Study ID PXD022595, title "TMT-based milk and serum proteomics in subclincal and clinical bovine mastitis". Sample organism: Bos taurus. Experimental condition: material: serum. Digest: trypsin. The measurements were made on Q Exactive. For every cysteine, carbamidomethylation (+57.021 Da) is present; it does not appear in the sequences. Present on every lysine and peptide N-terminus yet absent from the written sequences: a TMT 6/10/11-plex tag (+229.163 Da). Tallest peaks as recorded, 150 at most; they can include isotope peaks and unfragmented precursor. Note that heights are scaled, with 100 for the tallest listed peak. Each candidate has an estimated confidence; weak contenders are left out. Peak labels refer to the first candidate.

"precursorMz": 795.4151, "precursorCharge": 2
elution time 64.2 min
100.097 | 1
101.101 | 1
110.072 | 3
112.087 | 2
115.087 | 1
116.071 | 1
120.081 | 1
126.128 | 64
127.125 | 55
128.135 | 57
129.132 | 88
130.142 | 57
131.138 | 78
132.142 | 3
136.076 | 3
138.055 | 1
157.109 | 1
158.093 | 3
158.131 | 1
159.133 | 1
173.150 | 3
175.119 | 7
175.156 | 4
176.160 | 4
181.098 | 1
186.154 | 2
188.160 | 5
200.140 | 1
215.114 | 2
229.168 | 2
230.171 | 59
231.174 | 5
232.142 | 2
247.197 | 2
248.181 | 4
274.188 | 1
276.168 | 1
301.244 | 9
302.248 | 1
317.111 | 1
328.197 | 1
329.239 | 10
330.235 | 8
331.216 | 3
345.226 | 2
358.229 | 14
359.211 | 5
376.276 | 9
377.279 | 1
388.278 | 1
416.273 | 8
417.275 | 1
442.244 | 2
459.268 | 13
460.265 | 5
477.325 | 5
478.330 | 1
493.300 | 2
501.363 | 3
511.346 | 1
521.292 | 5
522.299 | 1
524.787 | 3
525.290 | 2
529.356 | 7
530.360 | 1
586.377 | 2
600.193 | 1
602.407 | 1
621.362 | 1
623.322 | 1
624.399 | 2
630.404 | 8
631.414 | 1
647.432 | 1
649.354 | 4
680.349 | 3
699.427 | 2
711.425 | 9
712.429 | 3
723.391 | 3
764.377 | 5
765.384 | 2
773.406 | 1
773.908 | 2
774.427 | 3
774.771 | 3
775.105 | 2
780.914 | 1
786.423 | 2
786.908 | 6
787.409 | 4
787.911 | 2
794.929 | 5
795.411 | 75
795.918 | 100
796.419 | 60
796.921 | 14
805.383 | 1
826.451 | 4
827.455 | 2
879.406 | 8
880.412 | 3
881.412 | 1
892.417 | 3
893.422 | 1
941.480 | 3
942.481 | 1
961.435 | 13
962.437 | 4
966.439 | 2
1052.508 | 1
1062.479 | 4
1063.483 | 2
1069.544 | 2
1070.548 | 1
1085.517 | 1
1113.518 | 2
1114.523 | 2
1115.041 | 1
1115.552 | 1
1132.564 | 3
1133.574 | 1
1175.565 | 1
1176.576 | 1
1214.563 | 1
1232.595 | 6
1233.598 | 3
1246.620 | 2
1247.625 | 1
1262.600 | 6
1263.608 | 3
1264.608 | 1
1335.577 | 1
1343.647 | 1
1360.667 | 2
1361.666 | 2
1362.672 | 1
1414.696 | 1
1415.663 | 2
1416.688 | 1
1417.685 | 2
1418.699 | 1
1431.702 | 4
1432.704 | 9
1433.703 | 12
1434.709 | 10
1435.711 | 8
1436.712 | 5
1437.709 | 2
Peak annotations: 376.28 = y1; 477.33 = y2; 624.40 = y3; 711.43 = y4; 826.45 = y5; 941.48 = y6; 1069.54 = y7; 1232.60 = y8; 358.23 = b1; 521.29 = b2; 649.35 = b3; 764.38 = b4; 879.41 = b5; 966.44 = b6; 1113.52 = b7; 1214.56 = b8; 1052.51 = y7-NH3; 330.24 = a1; 493.30 = a2; 621.36 = a3; 1085.52 = a7; 786.91 = precursor-NH3++; 795.41 = precursor++; 120.08 = immonium F; 136.08 = immonium Y; 230.17 = cleaved tag; 126.13 = reporter ion; 127.13 = reporter ion; 128.14 = reporter ion; 129.13 = reporter ion; 130.14 = reporter ion; 131.14 = reporter ion; 132.14 = reporter ion isotope; 231.17 = cleaved tag isotope; 377.28 = y1 isotope; 478.33 = y2 isotope; 522.30 = b2 isotope; 712.43 = y4 isotope; 765.38 = b4 isotope; 787.41 = precursor-NH3++ isotope; 787.91 = precursor-NH3++ 2nd isotope; 795.92 = precursor++ isotope; 796.42 = precursor++ 2nd isotope; 796.92 = precursor++ 3rd isotope; 827.46 = y5 isotope; 880.41 = b5 isotope; 881.41 = b5 2nd isotope; 942.48 = y6 isotope; 1070.55 = y7 isotope; 1114.52 = b7 isotope; 1233.60 = y8 isotope
Candidate peptides:
#1 QYQDDSFTK | 99%
Mods: only the fixed ones | Molecular formula: C65[13C]8H110N14[15N]2O23 | Error: +1.1 ppm | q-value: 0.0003 | Order taken from the database: none